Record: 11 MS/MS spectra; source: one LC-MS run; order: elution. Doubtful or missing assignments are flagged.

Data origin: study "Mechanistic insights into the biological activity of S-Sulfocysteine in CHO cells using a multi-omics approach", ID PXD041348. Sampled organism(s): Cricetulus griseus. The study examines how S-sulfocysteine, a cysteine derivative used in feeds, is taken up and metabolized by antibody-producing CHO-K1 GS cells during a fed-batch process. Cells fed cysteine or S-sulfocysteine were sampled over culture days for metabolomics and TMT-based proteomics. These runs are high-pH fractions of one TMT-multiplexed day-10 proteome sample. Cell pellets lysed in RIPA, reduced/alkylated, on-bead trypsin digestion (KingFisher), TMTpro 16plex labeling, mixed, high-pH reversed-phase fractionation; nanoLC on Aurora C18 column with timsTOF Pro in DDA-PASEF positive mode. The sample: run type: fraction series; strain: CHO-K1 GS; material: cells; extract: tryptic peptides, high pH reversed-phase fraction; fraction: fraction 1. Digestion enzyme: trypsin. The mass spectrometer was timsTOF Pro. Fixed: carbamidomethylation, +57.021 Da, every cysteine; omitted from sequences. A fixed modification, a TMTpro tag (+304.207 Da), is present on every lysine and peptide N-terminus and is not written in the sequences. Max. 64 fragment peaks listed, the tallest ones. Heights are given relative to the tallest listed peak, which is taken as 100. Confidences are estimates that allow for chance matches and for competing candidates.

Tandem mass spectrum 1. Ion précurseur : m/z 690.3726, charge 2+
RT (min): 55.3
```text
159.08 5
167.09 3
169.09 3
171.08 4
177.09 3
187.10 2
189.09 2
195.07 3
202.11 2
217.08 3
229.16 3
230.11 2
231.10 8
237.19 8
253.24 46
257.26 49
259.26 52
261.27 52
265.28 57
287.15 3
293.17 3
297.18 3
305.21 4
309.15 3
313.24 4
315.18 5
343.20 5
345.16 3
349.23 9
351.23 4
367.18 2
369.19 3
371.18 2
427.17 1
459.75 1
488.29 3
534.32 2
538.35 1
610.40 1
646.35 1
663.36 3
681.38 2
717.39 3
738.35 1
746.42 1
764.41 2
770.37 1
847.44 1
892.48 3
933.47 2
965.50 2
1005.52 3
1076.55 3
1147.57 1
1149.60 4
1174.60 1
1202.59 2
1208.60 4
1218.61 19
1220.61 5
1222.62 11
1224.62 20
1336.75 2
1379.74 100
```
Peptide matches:
1. AASETQALER (very likely)
Precursor error: -5.1 ppm
Share of listed intensity explained: 4%
Cleavages seen: 5 of 9
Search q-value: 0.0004
Residues whose order the peaks leave open: A1-A2, A7-R10
Annotation: 305.21 is cleaved tag; 488.29 is y4; 534.32 is b3; 663.36 is b4; 681.38 is precursor-H2O++; 717.39 is y6; 764.41 is b5; 892.48 is b6; 933.47 is y8

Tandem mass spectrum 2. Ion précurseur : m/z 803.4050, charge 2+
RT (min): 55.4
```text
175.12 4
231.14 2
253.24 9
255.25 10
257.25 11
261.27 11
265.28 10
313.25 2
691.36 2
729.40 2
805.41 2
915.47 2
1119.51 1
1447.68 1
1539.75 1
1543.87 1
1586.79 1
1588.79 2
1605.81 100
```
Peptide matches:
1. AAEDGEGNAGAALR (very likely)
Precursor error: -7.8 ppm
Share of listed intensity explained: 63%
Cleavages seen: 3 of 13
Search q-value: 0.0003
Protein: SHC-transforming protein 1 (Shc1, G3HC68)
Residues whose order the peaks leave open: A1-D4, G5-E6, G7-L13
Annotation: 175.12 is y1; 691.36 is b4; 729.40 is y8; 915.47 is y10; 1605.81 is precursor

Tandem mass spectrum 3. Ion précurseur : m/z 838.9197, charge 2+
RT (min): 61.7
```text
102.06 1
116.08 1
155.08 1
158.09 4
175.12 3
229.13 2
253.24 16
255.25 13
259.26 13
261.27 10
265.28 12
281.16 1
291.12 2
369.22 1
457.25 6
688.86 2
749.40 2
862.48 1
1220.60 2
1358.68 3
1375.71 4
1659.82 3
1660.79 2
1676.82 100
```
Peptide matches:
1. CNAVINEDPNAR (very likely)
Precursor error: -1.4 ppm
Share of listed intensity explained: 10%
Cleavages seen: 4 of 11
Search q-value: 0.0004
Residues whose order the peaks leave open: C1-V4, N6-D8, P9-A11
Annotation: 102.06 is imm. E; 158.09 is y1-NH3; 175.12 is y1; 229.13 is y2-NH3; 457.25 is y4; 749.40 is b4; 862.48 is b5; 1220.60 is b8

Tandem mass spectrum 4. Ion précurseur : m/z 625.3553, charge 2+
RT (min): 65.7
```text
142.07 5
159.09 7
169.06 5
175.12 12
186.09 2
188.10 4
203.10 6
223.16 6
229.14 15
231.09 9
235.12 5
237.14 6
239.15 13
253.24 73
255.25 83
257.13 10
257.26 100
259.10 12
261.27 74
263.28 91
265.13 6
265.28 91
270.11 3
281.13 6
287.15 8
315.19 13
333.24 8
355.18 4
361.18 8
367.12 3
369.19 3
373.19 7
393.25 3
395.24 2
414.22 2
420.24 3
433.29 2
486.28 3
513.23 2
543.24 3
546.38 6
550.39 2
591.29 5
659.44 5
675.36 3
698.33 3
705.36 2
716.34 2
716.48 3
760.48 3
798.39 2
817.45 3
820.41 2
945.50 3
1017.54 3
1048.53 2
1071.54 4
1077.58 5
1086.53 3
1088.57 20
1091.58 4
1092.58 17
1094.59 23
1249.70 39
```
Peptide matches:
1. QILTEGER (very likely)
Precursor error: -3.0 ppm
Share of listed intensity explained: 8%
Cleavages seen: 5 of 7
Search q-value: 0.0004
Protein: Protein RFT1 homolog (Rft1, A0A8C2QDF7)
Residues whose order the peaks leave open: G6-E7
Annotation: 175.12 is y1; 361.18 is y3; 659.44 is b3; 760.48 is b4; 817.45 is y7; 1249.70 is precursor

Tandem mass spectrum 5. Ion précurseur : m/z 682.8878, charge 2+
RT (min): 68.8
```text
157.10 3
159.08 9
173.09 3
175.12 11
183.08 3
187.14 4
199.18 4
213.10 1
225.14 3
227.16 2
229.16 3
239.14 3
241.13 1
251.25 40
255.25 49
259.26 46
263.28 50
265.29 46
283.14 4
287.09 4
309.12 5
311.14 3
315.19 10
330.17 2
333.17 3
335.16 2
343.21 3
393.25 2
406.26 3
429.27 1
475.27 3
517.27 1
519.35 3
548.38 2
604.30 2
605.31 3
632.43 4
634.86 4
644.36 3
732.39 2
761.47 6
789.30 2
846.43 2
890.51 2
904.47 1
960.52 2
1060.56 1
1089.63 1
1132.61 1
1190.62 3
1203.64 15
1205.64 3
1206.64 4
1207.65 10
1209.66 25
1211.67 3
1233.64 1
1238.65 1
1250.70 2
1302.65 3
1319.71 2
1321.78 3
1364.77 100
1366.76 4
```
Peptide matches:
1. TIIEEQATR (very likely)
Precursor error: -1.6 ppm
Share of listed intensity explained: 25%
Cleavages seen: 7 of 8
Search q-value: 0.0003
Residues whose order the peaks leave open: Q6-A7
Annotation: 175.12 is y1; 406.26 is b1; 475.27 is y4; 519.35 is b2; 604.30 is y5; 632.43 is b3; 761.47 is b4; 846.43 is y7; 890.51 is b5; 1089.63 is b7; 1364.77 is precursor

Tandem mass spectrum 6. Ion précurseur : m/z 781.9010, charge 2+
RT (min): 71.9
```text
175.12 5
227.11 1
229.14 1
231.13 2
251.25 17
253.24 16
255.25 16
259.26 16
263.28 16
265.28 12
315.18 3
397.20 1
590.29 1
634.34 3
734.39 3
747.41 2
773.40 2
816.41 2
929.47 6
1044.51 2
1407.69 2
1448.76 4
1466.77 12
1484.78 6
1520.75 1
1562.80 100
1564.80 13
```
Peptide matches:
1. VDDLPEGTQER (very likely)
Precursor error: -2.2 ppm
Share of listed intensity explained: 46%
Cleavages seen: 5 of 10
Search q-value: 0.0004
Protein: Sister chromatid cohesion protein DCC1 (LOC118237659, A0A9J7GJK9)
Residues whose order the peaks leave open: V1-D2, P5-E6, G7-E10
Annotation: 175.12 is y1; 590.29 is y5; 634.34 is b3; 747.41 is b4; 773.40 is precursor-NH3++; 929.47 is y8; 1044.51 is y9; 1562.80 is precursor

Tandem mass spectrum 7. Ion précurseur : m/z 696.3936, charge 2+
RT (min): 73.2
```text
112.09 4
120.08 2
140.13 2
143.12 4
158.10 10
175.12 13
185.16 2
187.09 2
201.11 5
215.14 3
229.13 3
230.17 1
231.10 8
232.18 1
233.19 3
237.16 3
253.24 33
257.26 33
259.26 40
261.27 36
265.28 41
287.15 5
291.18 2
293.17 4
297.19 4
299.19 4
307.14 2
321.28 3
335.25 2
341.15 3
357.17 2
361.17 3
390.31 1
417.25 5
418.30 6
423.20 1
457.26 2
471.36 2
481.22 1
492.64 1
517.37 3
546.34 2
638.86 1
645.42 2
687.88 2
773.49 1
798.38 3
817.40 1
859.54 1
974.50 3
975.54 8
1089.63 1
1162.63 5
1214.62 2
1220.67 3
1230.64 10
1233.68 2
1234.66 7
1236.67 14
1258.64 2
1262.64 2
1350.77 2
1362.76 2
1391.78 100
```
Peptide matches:
1. IVQQSDLER (very likely)
Precursor error: -1.0 ppm
Share of listed intensity explained: 31%
Cleavages seen: 6 of 8
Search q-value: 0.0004
Residues whose order the peaks leave open: S5-D6, L7-E8
Annotation: 112.09 is imm. R-NH3; 175.12 is y1; 390.31 is a1; 417.25 is y3; 418.30 is b1; 517.37 is b2; 645.42 is b3; 687.88 is precursor-NH3++; 773.49 is b4; 974.50 is y8; 975.54 is b6; 1391.78 is precursor

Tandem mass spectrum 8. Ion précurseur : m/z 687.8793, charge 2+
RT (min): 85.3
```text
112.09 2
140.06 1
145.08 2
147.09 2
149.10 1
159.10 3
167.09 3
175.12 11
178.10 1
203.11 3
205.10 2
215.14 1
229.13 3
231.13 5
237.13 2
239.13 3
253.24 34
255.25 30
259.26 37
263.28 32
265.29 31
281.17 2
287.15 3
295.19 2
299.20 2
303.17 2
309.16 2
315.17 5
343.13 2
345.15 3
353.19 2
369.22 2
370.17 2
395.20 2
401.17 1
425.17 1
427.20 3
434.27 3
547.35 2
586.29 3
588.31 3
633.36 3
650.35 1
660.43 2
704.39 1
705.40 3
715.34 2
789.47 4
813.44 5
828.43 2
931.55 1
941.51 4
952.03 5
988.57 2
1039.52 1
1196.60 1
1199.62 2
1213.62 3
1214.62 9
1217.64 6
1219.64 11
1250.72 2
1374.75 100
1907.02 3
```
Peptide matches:
1. ELLEAAGPDR (very likely)
Precursor error: -2.5 ppm
Share of listed intensity explained: 9%
Cleavages seen: 7 of 9
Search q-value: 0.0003
Protein: Zinc finger CCCH type, antiviral 1 (Zc3hav1, G3HH79)
Residues whose order the peaks leave open: P8-D9
Annotation: 175.12 is y1; 370.17 is y3-NH3; 427.20 is y4-NH3; 434.27 is b1; 586.29 is y6; 660.43 is b3; 715.34 is y7; 789.47 is b4; 828.43 is y8; 931.55 is b6; 941.51 is y9; 988.57 is b7

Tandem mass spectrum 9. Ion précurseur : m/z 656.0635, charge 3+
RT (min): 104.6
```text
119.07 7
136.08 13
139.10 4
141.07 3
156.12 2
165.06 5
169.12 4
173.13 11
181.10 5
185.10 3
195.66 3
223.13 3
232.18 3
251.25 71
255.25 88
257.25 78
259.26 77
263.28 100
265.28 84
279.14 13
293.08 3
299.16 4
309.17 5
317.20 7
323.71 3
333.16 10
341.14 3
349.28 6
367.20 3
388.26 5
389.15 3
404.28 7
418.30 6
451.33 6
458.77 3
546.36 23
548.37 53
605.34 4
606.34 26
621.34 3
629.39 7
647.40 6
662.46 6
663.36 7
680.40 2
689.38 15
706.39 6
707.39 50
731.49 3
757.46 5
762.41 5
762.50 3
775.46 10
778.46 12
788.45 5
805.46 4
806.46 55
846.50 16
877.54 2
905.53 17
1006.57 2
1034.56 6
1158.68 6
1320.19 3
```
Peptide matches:
1. LQTQASATVTIPK (very likely)
Precursor error: -3.5 ppm
Share of listed intensity explained: 13%
Cleavages seen: 8 of 12
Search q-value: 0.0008
Protein: Vigilin (Hdlbp, G3H4V0)
Residues whose order the peaks leave open: S6-V9, T10-I11
Annotation: 418.30 is b1; 451.33 is y1; 546.36 is b2; 548.37 is y2; 629.39 is b3-H2O; 647.40 is b3; 757.46 is b4-H2O; 762.50 is y4; 775.46 is b4; 846.50 is b5

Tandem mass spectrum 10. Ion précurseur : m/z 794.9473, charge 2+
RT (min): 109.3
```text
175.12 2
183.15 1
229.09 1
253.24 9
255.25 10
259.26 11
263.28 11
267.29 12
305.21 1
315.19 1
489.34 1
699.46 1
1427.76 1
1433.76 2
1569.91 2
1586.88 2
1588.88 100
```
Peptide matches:
1. EELQAIESPLR (toss-up)
Annotation: 175.12 is y1; 305.21 is cleaved tag; 1588.88 is precursor

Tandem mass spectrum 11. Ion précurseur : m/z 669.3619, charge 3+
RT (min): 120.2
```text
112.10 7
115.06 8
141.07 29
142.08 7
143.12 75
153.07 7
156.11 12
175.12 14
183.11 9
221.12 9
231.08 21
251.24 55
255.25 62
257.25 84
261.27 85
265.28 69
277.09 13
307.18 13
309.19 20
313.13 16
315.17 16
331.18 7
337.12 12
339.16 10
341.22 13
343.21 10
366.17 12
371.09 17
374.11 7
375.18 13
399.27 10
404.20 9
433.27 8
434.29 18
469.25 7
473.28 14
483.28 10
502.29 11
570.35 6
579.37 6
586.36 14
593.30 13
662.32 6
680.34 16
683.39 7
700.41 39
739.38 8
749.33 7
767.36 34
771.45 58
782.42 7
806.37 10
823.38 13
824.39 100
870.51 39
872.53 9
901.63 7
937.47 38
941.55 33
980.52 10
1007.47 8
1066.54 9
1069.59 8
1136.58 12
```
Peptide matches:
1. QCSSGLQAVANIAGGIR (near certain)
Precursor error: -3.0 ppm
Share of listed intensity explained: 33%
Cleavages seen: 13 of 16
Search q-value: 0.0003
Residues whose order the peaks leave open: A13-I16
Annotation: 175.12 is y1; 433.27 is b1; 473.28 is y5; 586.36 is y6; 593.30 is b2; 662.32 is b3-H2O; 680.34 is b3; 700.41 is y7; 767.36 is b4; 771.45 is y8; 806.37 is b5-H2O; 824.39 is b5; 870.51 is y9; 937.47 is b6; 941.55 is y10